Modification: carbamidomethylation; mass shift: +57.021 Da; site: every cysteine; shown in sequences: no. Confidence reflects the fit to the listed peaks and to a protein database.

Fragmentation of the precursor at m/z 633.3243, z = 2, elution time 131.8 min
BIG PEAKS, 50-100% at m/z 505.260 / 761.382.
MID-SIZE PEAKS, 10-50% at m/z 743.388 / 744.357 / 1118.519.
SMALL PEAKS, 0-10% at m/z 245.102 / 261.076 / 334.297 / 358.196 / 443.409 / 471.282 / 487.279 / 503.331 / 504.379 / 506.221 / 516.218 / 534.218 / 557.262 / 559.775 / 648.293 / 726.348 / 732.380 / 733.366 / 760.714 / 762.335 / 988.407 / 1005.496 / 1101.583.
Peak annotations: {"y4": 505.260, "b6": 648.293, "y6": 732.380, "b7": 761.382, "b9": 1005.496}
Best match: FADSLNIPFLE (probable, 90%)
PTMs: none
Elemental formula: C60H88N12O18
Monoisotopic mass: 1264.6340 Da
Precursor mass error: +0.1 ppm
Explained intensity: 67%
Bonds covered: 4 of 10
Protein: GTP-binding protein ypt1 (ypt1, P11620)
Residues: 139-149
Precursor neutral mass: 1264.634 Da

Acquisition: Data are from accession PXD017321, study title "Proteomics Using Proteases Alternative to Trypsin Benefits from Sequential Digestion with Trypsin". In terms of species, the sample is from Schizosaccharomyces pombe OY26. Conditions of this sample: strain: oy26; material: whole cell lysate; extract: in-gel digest with GluC. Enzyme: Glu-C. Instrument: LTQ Orbitrap Elite; fragmentation: CID.